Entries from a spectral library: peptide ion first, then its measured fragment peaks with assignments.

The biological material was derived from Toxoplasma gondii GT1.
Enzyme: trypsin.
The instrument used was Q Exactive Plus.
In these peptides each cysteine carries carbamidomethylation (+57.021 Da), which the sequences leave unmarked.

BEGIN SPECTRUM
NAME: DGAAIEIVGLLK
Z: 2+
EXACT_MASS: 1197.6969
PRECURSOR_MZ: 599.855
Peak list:
• 84.081 15.9 (imm K-NH3)
• 86.093 5.9
• 86.097 100.0 (imm L/I)
• 103.091 6.4
• 110.071 26.1
• 116.946 7.0
• 120.081 50.9
• 129.102 7.9 (y1-H2O+)
• 136.076 6.3
• 147.113 8.5 (y1+)
• 171.112 10.3 (internal-GL)
• 173.056 35.4 (b2+)
• 175.119 8.6
• 181.097 7.7
• 202.293 6.7
• 216.096 10.3 (a3+)
• 240.967 6.2
• 244.091 46.6 (b3+)
• 315.128 14.8 (b4+)
• 458.986 7.6
• 469.198 8.2
• 529.363 8.5 (y5+)
• 771.491 44.6 (y7+)
END SPECTRUM
Estimated confidence: 99%

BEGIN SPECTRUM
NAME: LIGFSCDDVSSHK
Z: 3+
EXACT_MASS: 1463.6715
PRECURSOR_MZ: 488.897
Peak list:
• 101.071 4.9
• 102.055 4.9
• 104.053 4.8
• 105.066 10.9
• 110.072 17.9 (imm H)
• 114.092 2.1
• 120.081 60.9 (imm F)
• 129.066 1.9
• 129.102 22.2 (y1-H2O+)
• 130.086 7.3 (y1-NH3+)
• 131.081 11.6
• 133.043 6.7 (imm C(cam))
• 136.075 9.3
• 143.118 2.0 (internal-IG-CO)
• 144.081 2.1
• 147.112 14.0 (y1+)
• 155.081 3.8
• 157.133 2.0
• 159.077 6.1
• 159.113 21.1 (internal-VS-CO)
• 171.113 3.7 (internal-IG)
• 173.128 2.4
• 175.119 15.3
• 177.102 68.7 (y3-H2O++)
• 181.097 10.5
• 182.129 2.1
• 183.112 2.3
• 185.165 4.0
• 187.108 6.5 (internal-VS)
• 199.180 100.0 (a2+)
• 200.139 5.1
• 201.123 6.2
• 205.097 23.4 (internal-GF)
• 207.112 12.1 (internal-FS-CO)
• 213.033 3.7
• 215.139 4.4
• 220.075 2.1 (internal-SC-CO)
• 225.099 4.1 (internal-SH)
• 227.175 14.6 (b2+)
• 235.107 4.6 (internal-FS)
• 243.133 2.1
• 248.069 9.3 (internal-SC)
• 266.161 6.8 (y2-H2O+)
• 272.087 2.0
• 272.172 2.4
• 274.118 4.5 (internal-GFS-H2O)
• 276.065 2.3 (internal-CD)
• 284.171 11.7 (y2+)
• 284.196 2.3 (b3+)
• 292.129 5.9 (internal-GFS)
• 312.128 1.8 (internal-SSH)
• 356.101 9.0
• 363.096 4.7 (internal-SCD)
• 371.202 8.6 (y3+)
• 418.993 2.0
• 440.226 5.0 (y4-H2O+)
• 442.504 4.6
• 454.184 1.9
• 454.518 2.4
• 458.177 2.1
• 458.235 27.1 (y4+)
• 461.750 1.8
• 465.189 1.8 (y8-H2O++)
• 465.687 2.2 (y8-NH3++)
• 474.194 9.8 (y8++)
• 478.121 5.7 (internal-SCDD)
• 479.760 6.5
• 483.928 4.4
• 506.271 8.1
• 508.708 6.5 (y9-H2O++)
• 517.714 24.8 (y9++)
• 521.183 2.4
• 530.184 5.8
• 557.306 14.6 (y5+)
• 558.298 1.9
• 591.247 2.1 (y10++)
• 607.735 4.3
• 610.753 2.0 (y11-H2O++)
• 616.744 6.5
• 619.761 9.2 (y11++)
• 637.329 2.3
• 639.831 4.4
• 640.336 4.5
• 648.377 5.5
• 654.316 1.8 (y6-H2O+)
• 672.331 16.7 (y6+)
• 735.370 4.2
• 748.394 4.7
• 749.395 5.7
• 750.899 2.0
• 769.340 4.4 (y7-H2O+)
• 785.442 7.1
• 787.357 32.5 (y7+)
• 866.443 4.0
• 930.373 2.3
• 947.388 15.3 (y8+)
• 948.376 6.7
• 1016.401 5.8 (y9-H2O+)
• 1034.419 33.1 (y9+)
• 1036.409 4.0
END SPECTRUM
Estimated confidence: 99%

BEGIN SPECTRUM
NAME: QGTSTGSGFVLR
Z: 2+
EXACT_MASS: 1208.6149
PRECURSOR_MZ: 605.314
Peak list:
• 84.045 22.4 (imm Q-NH3)
• 84.082 16.6
• 86.097 48.2 (imm L/I)
• 101.071 16.4 (a1+)
• 102.055 3.7
• 119.082 2.7
• 120.081 4.4 (imm F)
• 129.102 21.8
• 130.086 5.1
• 133.043 6.8
• 136.076 5.7
• 141.066 5.1 (internal-GT-H2O)
• 143.082 3.8
• 143.119 5.2
• 147.113 17.0
• 153.066 18.7
• 158.093 12.1 (a2+)
• 159.077 4.5 (internal-GT)
• 161.092 4.9 (internal-TS-CO)
• 168.077 18.4 (b2-H2O+)
• 169.061 4.2 (b2-NH3+)
• 170.597 3.1
• 171.076 13.0 (internal-TS-H2O)
• 175.119 37.3 (y1+)
• 177.569 3.0
• 183.076 3.5
• 185.165 14.2 (internal-VL-CO)
• 186.088 14.9 (b2+)
• 187.144 3.6
• 189.088 4.0 (internal-TS)
• 197.130 3.2
• 200.140 14.2
• 208.108 3.4
• 213.159 3.9 (internal-VL)
• 218.060 6.2
• 218.149 26.9
• 224.103 4.8
• 226.121 2.9
• 261.100 3.4
• 269.125 12.3 (b3-H2O+)
• 270.108 15.0 (b3-NH3+)
• 271.177 6.1 (y2-NH3+)
• 274.091 4.2
• 287.136 3.1 (b3+)
• 288.203 11.8 (y2+)
• 289.096 100.0
• 299.174 5.2
• 311.135 7.0
• 317.219 18.6
• 320.134 3.7
• 321.120 5.3
• 329.146 3.4
• 339.130 4.8
• 360.131 14.9
• 360.170 26.0
• 387.269 6.1 (y3+)
• 388.164 36.0
• 388.253 5.7
• 414.181 5.2
• 422.167 11.3
• 431.205 13.9
• 444.241 16.5
• 448.223 3.7
• 459.200 21.4
• 534.342 5.0 (y4+)
• 578.299 7.1
• 587.302 29.1
• 588.278 18.8
• 591.360 23.3 (y5+)
• 596.309 96.2 (precursor-H2O++)
• 678.392 22.5 (y6+)
• 735.412 88.6 (y7+)
• 836.461 42.0 (y8+)
• 878.431 6.0
• 887.463 5.3
• 923.495 32.1 (y9+)
• 1024.537 19.1 (y10+)
• 1081.555 14.4 (y11+)
• 1082.576 4.3
END SPECTRUM
Estimated confidence: 99%